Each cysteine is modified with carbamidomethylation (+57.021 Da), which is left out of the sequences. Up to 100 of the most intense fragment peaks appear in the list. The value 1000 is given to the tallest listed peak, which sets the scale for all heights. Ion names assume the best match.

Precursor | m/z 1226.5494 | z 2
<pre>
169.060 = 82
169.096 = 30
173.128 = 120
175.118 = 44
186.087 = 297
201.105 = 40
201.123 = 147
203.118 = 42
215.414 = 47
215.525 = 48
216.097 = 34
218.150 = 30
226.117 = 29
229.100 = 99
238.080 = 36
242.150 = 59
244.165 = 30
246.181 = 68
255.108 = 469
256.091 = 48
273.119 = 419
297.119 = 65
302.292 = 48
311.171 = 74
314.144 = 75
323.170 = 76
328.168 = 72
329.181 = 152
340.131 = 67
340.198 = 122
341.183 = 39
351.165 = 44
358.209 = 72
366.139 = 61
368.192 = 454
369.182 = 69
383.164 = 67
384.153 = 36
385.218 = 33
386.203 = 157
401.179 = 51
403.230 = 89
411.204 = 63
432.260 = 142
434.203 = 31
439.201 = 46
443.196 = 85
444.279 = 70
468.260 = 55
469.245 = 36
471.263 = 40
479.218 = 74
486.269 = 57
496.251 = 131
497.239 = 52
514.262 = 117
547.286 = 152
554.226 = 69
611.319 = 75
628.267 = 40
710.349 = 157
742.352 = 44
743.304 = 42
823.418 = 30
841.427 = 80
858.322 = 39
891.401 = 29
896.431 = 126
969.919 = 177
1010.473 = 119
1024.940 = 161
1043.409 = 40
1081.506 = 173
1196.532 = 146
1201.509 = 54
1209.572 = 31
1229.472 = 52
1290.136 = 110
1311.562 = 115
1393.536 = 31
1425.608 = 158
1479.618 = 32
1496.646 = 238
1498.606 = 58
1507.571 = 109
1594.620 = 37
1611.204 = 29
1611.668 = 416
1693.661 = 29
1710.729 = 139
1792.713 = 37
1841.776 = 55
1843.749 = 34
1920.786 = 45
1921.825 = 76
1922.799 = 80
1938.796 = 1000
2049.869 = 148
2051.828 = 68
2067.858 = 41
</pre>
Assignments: 169.06 b(2)-NH3, 173.13 int SI-CO, 186.09 b(2), 201.11 int PM-CO, 201.12 int SI, 216.10 int QS, 226.12 int QP, 229.10 int PM, 242.15 int IQ, 246.18 y(2), 255.11 b(3)-H2O, 256.09 b(3)-NH3, 273.12 b(3), 311.17 int QSI-H2O, 328.17 int PMV, 329.18 int QSI, 358.21 a(4), 368.19 b(4)-H2O, 369.18 b(4)-NH3, 386.20 b(4), 401.18 int DWV, 432.26 y(3), 443.20 int PMVD, 486.27 a(5), 496.25 b(5)-H2O, 497.24 b(5)-NH3, 514.26 b(5), 547.29 y(4), 611.32 b(6), 710.35 y(5), 742.35 b(7), 823.42 b(8)-H2O, 841.43 b(8), 896.43 y(6), 969.92 y(16)^2, 1010.47 y(7), 1024.94 y(17)-H2O^2, 1081.51 y(8), 1196.53 y(9), 1311.56 y(10), 1425.61 y(11), 1479.62 y(12)-NH3, 1496.65 y(12), 1611.67 y(13), 1710.73 y(14), 1841.78 y(15), 1921.83 y(16)-NH3, 2049.87 y(17)-NH3
Best match: GQSIQPMVDANDDANWYDWVK (99%)
Chemical formula: C108H154N28O36S
Calculated monoisotopic mass: 2451.0801 Da
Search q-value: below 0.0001
Protein match: Eukaryotic elongation factor-1 B gamma (EEF1Bgamma, D7G6C4)
Residues: 365-385
Measured neutral mass: 2451.084 Da
Residues whose order the peaks leave open: G1-Q2, V20-K21

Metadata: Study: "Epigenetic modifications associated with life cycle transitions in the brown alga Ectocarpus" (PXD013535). Organism of origin: Ectocarpus siliculosus. The study surveys histone post-translational modifications in the brown alga Ectocarpus by mass spectrometry of gel-purified histones. It combines this census with ChIP-seq and RNA-seq of sporophyte and gametophyte generations to relate histone marks to generation-biased gene expression. The deposited runs are identification runs. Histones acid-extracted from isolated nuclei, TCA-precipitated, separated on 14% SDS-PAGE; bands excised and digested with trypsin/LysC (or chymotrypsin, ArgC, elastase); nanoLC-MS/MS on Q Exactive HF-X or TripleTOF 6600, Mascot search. The sample: strain: Ec32; material: histones from isolated nuclei; extract: acid-extracted histones, SDS-PAGE gel band, protease digest. The protease used was trypsin. Acquired on Q Exactive HF-X with HCD.